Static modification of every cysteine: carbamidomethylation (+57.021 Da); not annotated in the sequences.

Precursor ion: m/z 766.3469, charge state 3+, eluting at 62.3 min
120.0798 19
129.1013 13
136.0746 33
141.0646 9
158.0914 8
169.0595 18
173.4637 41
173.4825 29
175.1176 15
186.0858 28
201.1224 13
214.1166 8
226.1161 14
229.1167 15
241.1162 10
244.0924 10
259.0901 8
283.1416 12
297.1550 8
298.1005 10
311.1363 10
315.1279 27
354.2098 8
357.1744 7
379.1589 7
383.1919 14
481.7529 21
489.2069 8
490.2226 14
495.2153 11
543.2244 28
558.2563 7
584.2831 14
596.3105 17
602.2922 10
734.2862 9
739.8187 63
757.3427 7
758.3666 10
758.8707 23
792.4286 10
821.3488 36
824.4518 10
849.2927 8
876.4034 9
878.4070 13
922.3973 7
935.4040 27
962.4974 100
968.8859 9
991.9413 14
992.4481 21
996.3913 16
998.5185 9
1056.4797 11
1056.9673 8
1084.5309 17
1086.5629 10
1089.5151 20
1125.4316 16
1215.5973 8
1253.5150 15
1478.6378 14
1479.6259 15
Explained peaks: 175.1176 is y1; 490.2226 is y4; 734.2862 is y6; 996.3913 is y8; 1125.4316 is y9; 1253.5150 is y10; 1478.6378 is y12; 739.8187 is y12^2+; 821.3488 is y13^2+; 935.4040 is y15^2+; 991.9413 is y16^2+; 1056.4797 is y17^2+; 186.0858 is b2; 315.1279 is b3; 169.0595 is b2-NH3; 298.1005 is b3-NH3; 158.0914 is a2; 354.2098 is PQK internal; 357.1744 is NEI internal; 120.0798 is immonium F; 136.0746 is immonium Y; 992.4481 is y16^2+ iso1
Call: ANEIDIYPQKEFDEDAEDR (0.99)
Intensity explained: 40%; Cleavages seen: 11 of 18; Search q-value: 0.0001; Observed mass: 2296.019 Da; Order not fixed by the main ion series: A1-N2, D5-I6, P8-Q9, F12-D13, E14-D15, A16-D18

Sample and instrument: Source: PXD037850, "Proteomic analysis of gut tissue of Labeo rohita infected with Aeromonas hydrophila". Sample from Labeo rohita. The sample: material: intestine tissue; treatment: vehicle (PBS injection); time: 48 hours post infection. Proteolytic enzyme: trypsin. Tandem mass spectra were obtained on Orbitrap Fusion by means of HCD fragmentation.